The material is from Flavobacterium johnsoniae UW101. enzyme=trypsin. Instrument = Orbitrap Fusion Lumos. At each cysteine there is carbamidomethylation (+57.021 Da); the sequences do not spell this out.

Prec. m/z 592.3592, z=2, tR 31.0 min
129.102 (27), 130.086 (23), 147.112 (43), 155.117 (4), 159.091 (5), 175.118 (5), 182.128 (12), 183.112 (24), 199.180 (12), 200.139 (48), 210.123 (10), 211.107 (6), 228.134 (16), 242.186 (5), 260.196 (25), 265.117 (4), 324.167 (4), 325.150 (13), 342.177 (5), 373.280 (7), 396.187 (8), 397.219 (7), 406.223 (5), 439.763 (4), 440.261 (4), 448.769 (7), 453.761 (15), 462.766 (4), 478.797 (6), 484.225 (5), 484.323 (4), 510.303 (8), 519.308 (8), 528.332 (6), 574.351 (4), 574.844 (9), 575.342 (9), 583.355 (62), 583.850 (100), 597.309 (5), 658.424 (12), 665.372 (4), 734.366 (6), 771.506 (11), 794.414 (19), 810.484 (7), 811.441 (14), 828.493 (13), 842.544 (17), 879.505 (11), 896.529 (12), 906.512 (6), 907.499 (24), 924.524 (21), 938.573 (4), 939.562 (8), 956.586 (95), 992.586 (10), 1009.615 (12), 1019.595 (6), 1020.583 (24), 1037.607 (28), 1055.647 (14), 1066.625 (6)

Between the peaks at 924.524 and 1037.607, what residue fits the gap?
The match is leucine or isoleucine (L/I): gap 113.083, residue mass 113.084.

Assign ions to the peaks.
y1 +K = 147.112, y2 +L = 260.196, y3 +I = 373.280, y5 +RE = 658.424, y6 +I = 771.506, y7 +A = 842.544, y8 +N = 956.586, y8^2 = 478.797, y9 +V = 1055.647, y9^2 = 528.332, b2 +QV = 228.134, b3 +N = 342.177, b7 = 811.441, b7^2 = 406.223, b8 +I = 924.524, b8^2 = 462.766, b9 +L = 1037.607, b9^2 = 519.308, y1-H2O = 129.102, y1-NH3 = 130.086, y2-H2O = 242.186, y8-H2O = 938.573, y8-NH3 = 939.562, b2-H2O = 210.123, b2-NH3 = 211.107, b3-H2O = 324.167, b3-NH3 = 325.150, b4-NH3 = 396.187, b6-NH3 = 665.372, b7-NH3 = 794.414, b7-H2O^2 = 397.219, b8-H2O = 906.512, b8-NH3 = 907.499, b8-H2O^2 = 453.761, b9-H2O = 1019.595, b9-NH3 = 1020.583, b9-H2O^2 = 510.303, a2 = 200.139, a8 = 896.529, a9 = 1009.615, precursor-H2O^2 = 583.355, precursor-NH3^2 = 583.850

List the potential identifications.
{"QVNAIREILK": "high, 99%"}

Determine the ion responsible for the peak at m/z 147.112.
The ion y1 gives the peak at m/z 147.112; it corresponds to the last residue (K), charge 1+.